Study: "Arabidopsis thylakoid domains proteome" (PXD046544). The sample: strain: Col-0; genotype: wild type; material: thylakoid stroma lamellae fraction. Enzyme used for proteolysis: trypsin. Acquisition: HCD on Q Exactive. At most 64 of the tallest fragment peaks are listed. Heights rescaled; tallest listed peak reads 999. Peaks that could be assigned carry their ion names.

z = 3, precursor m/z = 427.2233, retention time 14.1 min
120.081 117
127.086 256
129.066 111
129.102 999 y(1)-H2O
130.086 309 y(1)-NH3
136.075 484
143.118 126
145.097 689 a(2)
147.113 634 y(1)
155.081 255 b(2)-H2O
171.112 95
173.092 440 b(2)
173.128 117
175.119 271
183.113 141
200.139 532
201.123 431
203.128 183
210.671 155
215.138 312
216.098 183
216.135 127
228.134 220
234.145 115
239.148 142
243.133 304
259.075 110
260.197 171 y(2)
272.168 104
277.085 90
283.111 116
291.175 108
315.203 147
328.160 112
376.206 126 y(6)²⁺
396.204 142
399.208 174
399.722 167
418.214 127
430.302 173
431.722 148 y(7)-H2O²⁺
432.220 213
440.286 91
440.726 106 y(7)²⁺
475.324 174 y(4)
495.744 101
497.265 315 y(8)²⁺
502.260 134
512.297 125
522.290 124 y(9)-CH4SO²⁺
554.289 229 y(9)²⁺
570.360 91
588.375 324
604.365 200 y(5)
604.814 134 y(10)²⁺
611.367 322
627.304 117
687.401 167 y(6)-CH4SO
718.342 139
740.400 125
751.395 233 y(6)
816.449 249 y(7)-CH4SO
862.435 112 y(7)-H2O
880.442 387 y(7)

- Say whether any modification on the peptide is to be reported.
  Yes. Mods: oxidation on M6.

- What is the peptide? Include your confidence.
  ATNLEM[Oxidation]ESKLK (confident, 99%)

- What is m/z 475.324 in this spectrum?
  m/z 475.324 is identified as y(4), representing the last 4 residues (SKLK), charge 1+.

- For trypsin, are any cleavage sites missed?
  1 left uncut: after K9.

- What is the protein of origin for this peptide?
  ATP synthase subunit beta, chloroplastic (atpB, P19366), residues 487 to 497.